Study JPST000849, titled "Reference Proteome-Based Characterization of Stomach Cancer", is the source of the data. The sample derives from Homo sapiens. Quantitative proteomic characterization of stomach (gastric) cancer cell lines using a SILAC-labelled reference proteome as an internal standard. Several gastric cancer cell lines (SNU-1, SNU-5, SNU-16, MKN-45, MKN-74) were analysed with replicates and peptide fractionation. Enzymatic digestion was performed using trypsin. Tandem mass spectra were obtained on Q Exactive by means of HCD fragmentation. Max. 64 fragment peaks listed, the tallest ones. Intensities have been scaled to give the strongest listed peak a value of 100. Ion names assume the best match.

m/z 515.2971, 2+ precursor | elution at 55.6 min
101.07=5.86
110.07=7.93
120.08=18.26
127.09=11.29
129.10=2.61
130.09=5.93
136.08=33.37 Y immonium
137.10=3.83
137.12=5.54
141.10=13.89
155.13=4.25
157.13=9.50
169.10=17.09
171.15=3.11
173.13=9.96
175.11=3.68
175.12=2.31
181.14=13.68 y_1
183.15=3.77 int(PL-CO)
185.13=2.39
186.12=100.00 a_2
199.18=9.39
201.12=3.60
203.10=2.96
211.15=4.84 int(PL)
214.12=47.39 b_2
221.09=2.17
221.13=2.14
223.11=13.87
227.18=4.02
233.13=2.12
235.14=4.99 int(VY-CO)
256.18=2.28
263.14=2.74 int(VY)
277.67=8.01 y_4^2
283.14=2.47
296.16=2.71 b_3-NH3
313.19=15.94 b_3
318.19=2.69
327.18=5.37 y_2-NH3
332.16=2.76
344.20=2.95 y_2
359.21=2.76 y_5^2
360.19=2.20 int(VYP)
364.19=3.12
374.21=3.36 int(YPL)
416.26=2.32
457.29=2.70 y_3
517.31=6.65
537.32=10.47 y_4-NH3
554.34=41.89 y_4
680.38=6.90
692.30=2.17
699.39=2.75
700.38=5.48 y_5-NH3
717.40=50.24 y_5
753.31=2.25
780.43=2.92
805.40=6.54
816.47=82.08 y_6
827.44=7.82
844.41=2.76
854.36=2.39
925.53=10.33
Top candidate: NVVYPLYR[Label:13C(6)] 99%
Chemical formula: C43[13C]6H74N12O12 | Calculated monoisotopic mass: 1028.5750 Da | Explained intensity: 65% | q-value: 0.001 | Protein match: Large ribosomal subunit protein uL23m (MRPL23, Q16540) | Protein positions: 4-11 | Species: Homo sapiens